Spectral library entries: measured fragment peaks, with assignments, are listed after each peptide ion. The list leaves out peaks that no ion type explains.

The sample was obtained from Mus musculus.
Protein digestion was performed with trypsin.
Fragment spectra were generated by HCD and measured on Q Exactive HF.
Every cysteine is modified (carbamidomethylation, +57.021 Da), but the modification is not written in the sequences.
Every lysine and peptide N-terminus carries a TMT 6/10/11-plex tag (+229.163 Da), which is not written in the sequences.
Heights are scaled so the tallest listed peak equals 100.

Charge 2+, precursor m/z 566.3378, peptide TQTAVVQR
158.092 23 y1-NH3+
175.119 91 y1+
212.103 5 int(QT-H2O)
228.134 10 int(VQ)
230.114 10 int(QT)
230.170 100 cleaved tag
272.160 7 int(TAV)
286.151 22 y2-NH3+
301.151 6 int(QTA)
303.177 9 y2+
303.223 12 a1+
331.218 20 b1+
385.219 6 y3-NH3+
459.276 12 b2+
501.314 6 y4+
542.314 9 b3-H2O+
560.324 32 b3+
572.352 11 y5+
603.367 12 a4+
613.351 8 b4-H2O+
631.362 82 b4+
673.400 11 y6+
702.436 12 a5+
730.430 53 b5+
801.460 11 y7+
829.499 12 b6+
Match probability: 0.99

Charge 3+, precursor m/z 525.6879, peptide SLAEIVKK
230.170 100 cleaved tag
289.207 9 a1+
314.171 6 int(LAE)
317.202 23 b1+
376.275 29 y1+
402.291 7 a2+
416.805 3 y3++
430.286 15 b2+
473.329 3 a3+
473.347 4 y4++
501.323 15 b3+
537.868 4 y5++
573.386 5 y6++
600.393 5 b7++
602.372 5 a4+
629.929 4 y7++
630.366 36 b4+
715.456 3 a5+
733.533 7 y2+
743.451 18 b5+
832.602 8 y3+
842.519 11 b6+
945.687 4 y4+
1074.728 3 y5+
1145.766 3 y6+
Match probability: 0.99

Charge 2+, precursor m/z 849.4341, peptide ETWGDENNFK
120.081 4 immonium F
230.170 100 cleaved tag
331.217 21 a1+
359.213 28 b1+
376.276 32 y1+
432.266 5 a2+
460.260 19 b2+
523.344 14 y2+
618.345 6 a3+
646.340 3 b3+
703.360 4 b4+
818.391 10 b5+
880.474 5 y5+
Match probability: 0.99

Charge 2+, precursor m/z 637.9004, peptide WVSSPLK
230.170 100 cleaved tag
359.249 2 y1-NH3+
376.276 27 y1+
388.255 11 a1+
416.250 29 b1+
489.360 2 y2+
515.319 12 b2+
586.413 27 y3+
602.351 10 b3+
661.387 2 a4+
671.371 6 b4-H2O+
673.444 8 y4+
689.381 6 b4+
760.476 13 y5+
859.544 3 y6+
899.521 2 b6+
Match probability: 0.99